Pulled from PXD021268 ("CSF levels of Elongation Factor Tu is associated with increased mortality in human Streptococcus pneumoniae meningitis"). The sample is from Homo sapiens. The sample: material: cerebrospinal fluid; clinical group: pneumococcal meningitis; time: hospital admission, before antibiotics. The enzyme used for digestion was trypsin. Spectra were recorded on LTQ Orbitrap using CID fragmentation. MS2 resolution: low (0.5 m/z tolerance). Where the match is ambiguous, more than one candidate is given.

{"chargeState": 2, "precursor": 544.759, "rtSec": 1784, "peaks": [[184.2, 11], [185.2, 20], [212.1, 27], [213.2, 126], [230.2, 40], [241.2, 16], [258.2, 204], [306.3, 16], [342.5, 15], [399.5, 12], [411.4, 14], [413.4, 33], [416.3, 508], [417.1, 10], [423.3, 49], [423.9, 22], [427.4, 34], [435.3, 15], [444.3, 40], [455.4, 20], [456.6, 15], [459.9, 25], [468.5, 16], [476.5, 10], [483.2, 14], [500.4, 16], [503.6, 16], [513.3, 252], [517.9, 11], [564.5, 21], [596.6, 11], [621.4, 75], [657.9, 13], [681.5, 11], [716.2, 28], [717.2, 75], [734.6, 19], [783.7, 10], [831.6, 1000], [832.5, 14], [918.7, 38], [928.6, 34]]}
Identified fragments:
  230.2 a2
  258.2 b2
  306.3 y2
  416.3 y7++
  459.9 y8++
  468.5 b4
  564.5 y4
  621.4 y5
  831.6 y7
  832.5 y7 isotope
  918.7 y8
Candidate: [Carbamidomethyl]-LSPLGEEMR 0.85
Molecular formula: C45H77N13O16S | Explained intensity: 66% | Bond coverage: 5 of 8 | Protein's organism: Homo sapiens | Neutral mass: 1087.503 Da | Order not shown by the fragments: P3-L4, M8-R9